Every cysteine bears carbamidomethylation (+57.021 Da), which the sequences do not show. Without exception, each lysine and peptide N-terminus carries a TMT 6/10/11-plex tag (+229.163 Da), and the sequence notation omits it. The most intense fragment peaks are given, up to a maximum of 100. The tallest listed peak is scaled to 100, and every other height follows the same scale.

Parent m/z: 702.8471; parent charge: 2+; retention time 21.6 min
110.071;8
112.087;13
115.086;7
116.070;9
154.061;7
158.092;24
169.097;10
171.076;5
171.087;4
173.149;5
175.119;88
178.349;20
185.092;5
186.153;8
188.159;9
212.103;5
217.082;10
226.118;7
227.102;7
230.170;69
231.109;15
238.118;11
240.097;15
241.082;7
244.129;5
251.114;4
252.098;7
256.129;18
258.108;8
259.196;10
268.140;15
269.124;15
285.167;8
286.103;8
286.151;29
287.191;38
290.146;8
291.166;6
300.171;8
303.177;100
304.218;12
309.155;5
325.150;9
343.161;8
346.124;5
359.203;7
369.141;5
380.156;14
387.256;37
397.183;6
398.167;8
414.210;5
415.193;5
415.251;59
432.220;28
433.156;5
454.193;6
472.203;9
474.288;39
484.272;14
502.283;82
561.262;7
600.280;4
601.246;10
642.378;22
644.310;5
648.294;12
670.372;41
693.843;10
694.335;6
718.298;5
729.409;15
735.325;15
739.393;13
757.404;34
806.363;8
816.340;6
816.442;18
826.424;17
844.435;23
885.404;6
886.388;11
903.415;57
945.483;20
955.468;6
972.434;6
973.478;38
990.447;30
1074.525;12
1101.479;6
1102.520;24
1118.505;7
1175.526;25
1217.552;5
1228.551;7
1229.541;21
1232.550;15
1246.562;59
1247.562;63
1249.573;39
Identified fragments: 175.119 y1; 303.177 y2; 432.220 y3; 561.262 y4; 648.294 y5; 735.325 y6; 806.363 y7; 903.415 y8; 990.447 y9; 1118.505 y10; 287.191 b1; 415.251 b2; 502.283 b3; 670.372 b5; 757.404 b6; 844.435 b7; 973.478 b8; 1102.520 b9; 158.092 y1-NH3; 285.167 y2-H2O; 286.151 y2-NH3; 414.210 y3-H2O; 415.193 y3-NH3; 718.298 y6-NH3; 885.404 y8-H2O; 886.388 y8-NH3; 972.434 y9-H2O; 1101.479 y10-NH3; 484.272 b3-H2O; 739.393 b6-H2O; 826.424 b7-H2O; 955.468 b8-H2O; 259.196 a1; 387.256 a2; 474.288 a3; 642.378 a5; 729.409 a6; 816.442 a7; 945.483 a8; 1074.525 a9; 693.843 parent-H2O 2+; 694.335 parent-NH3 2+; 169.097 int. PA; 185.092 int. SP; 217.082 int. SE; 238.118 int. SPA-H2O; 240.097 int. EQ-H2O; 256.129 int. SPA; 258.108 int. EQ; 343.161 int. SPAS; 346.124 int. SEE; 433.156 int. SSEE; 472.203 int. PASSE; 601.246 int. PASSEE; 112.087 immonium R-NH3; 230.170 intact tag
Sequence: GQSPASSEEQR, 99%
Molecular formula: C53[13C]4H94N17[15N]O23 | Calculated mass: 1403.6844 Da | Precursor mass error: -3.4 ppm | Intensity explained: 70% | Backbone bonds with an ion: 10 of 10 | From protein: DNA-directed RNA polymerase II subunit GRINL1A (Polr2m, Q6P6I6) | Location: 266-276 | Species: Mus musculus | Precursor neutral mass: 1403.680 Da | Stretches of unproven order: none

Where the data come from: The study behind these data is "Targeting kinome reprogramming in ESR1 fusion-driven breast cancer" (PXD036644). The study's record names Homo sapiens and Mus musculus. Experimental condition: material: patient-derived xenograft tumor; clinical group: ER-positive breast cancer; fraction: 05. The protease here was trypsin. Which instrument and fragmentation? LTQ Orbitrap and HCD.